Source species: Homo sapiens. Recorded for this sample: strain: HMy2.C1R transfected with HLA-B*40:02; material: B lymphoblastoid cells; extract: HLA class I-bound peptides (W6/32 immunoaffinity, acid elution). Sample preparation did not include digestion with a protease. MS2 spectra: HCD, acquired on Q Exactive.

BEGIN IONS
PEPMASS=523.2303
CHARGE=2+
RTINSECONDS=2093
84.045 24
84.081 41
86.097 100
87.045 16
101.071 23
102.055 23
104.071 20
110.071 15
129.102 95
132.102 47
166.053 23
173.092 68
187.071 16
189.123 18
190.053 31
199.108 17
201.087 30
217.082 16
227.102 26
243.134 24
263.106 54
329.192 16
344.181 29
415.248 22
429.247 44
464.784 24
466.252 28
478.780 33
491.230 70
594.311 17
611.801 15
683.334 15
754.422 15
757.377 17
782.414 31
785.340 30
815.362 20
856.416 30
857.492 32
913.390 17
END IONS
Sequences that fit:
* [Acetyl]-M[Oxidation]DFQHRPG 0.99
PTMs: acetylation on the N-terminus and oxidation on M1
Monoisotopic mass: 1044.4447 Da
Intensity explained: 24%
Backbone bonds with an ion: 5 of 7
Source protein: Splicing factor 3A subunit 2 (SF3A2, Q15428)
Residues: 1-8
Organism: Homo sapiens
Order not fixed by the main ion series: D2-F3, P7-G8
Annotation:
84.045 → immonium Q-NH3
101.071 → immonium Q
110.071 → immonium H
173.092 → y2
190.053 → b1
329.192 → y3
466.252 → y4
491.230 → prec-CH4SO^2
594.311 → y5